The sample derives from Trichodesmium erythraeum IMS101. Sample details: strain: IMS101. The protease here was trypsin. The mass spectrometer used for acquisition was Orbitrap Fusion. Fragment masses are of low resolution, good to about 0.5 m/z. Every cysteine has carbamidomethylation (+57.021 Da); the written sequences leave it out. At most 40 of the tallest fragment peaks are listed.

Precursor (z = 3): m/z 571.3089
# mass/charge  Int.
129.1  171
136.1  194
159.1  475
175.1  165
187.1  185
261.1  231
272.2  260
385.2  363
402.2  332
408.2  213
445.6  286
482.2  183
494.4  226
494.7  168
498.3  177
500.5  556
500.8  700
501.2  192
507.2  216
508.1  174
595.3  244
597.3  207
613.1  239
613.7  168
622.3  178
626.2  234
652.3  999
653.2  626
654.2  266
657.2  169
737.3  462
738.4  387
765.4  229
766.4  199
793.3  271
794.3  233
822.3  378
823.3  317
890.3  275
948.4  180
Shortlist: {"DRPILGIGPGNDVFNK": 0.99}
Calculated monoisotopic mass: 1710.9053 Da | Matched intensity: 34% | Bonds covered: 11 of 15 | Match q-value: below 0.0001 | Source protein: O-antigen polymerase (Tery_3696, Q10YB8) | Position in protein: 334-349 | Organism: Trichodesmium erythraeum
Peaks accounted for:
261.1 → y2
272.2 → b2
408.2 → y3
445.6 → y8(2+)
482.2 → b4
507.2 → y4
595.3 → b5
622.3 → y5
652.3 → b6
765.4 → b7
793.3 → y7
822.3 → b8
890.3 → y8